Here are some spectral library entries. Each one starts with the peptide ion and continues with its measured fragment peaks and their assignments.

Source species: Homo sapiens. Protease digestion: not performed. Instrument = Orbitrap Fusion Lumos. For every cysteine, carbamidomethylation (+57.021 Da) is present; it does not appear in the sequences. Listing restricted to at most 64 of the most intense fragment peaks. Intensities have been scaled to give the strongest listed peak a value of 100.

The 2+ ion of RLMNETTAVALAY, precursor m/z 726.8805
(136.0750; 2) [Y immonium]
(157.1329; 2) [int(AL-CO)]
(171.1124; 1) [int(AV)]
(182.0811; 6) [y1]
(185.1283; 5) [int(AL)]
(253.1173; 8) [y2]
(366.2010; 1) [y3]
(414.7044; 4) [b7-H2O++]
(423.7103; 1) [b7++]
(467.1331; 2)
(468.7755; 1)
(485.1417; 3)
(500.2519; 1) [b9-NH3++]
(503.1535; 2)
(513.1387; 3)
(527.1526; 2)
(531.1476; 12)
(535.1029; 2)
(535.2772; 2) [b10-H2O++]
(541.1351; 1)
(545.1628; 2)
(549.1582; 4)
(553.1117; 2)
(553.1708; 1)
(555.1483; 3)
(559.1432; 7)
(571.1239; 3)
(573.1578; 7)
(576.1786; 2)
(577.1539; 19)
(581.1611; 5)
(591.1653; 2)
(595.1616; 2)
(599.1738; 4)
(601.1534; 9)
(609.1543; 5)
(617.1819; 1)
(619.1624; 11)
(627.1633; 7)
(637.1664; 6)
(641.3550; 2)
(645.1774; 4)
(655.1655; 5)
(663.1893; 2)
(673.1732; 3)
(674.4051; 2)
(732.2921; 2)
(810.3918; 5)
(828.4069; 3) [b7-H2O]
(846.4091; 3) [b7]
(882.0068; 2)
(899.4384; 27) [b8-H2O]
(917.4499; 58) [b8]
(988.5128; 4)
(1016.5164; 58) [b9]
(1051.0371; 2)
(1059.5612; 3) [a10]
(1087.5543; 100) [b10]
(1172.6465; 3) [a11]
(1200.6395; 22) [b11]
(1271.6769; 3) [b12]
Estimated confidence: almost certain, 99%